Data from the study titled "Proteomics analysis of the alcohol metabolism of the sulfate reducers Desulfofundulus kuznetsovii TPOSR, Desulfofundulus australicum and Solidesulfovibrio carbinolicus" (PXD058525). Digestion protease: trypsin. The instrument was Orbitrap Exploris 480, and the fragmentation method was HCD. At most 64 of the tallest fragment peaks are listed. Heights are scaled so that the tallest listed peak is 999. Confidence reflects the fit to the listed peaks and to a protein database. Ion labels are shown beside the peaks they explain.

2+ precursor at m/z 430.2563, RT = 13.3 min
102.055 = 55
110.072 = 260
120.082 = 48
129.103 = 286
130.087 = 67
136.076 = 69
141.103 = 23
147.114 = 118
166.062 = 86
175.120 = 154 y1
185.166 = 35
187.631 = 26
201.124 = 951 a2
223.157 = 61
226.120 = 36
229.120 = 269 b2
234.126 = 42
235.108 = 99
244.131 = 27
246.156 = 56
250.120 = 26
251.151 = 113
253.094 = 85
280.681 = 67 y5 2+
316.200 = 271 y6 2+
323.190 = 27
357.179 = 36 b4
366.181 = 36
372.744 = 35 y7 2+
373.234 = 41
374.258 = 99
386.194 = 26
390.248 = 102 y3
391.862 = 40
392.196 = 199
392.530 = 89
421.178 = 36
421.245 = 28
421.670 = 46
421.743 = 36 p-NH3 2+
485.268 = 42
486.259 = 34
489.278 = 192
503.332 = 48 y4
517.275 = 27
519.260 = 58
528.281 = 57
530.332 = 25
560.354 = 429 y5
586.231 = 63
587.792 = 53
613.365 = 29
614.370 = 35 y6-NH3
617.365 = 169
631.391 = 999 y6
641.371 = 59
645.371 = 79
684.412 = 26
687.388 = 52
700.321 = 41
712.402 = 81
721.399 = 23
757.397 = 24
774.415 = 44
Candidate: DIAGLSKR
Confidence: very high, 99%
Elemental formula: C36H66N12O12
Error: +6.7 ppm
Matched intensity: 50%
Source protein: AbrB family transcriptional regulator (C3Y92_00350, A0A4P6HF99)
Precursor neutral mass: 858.498 Da
Stretches of unproven order: S6-K7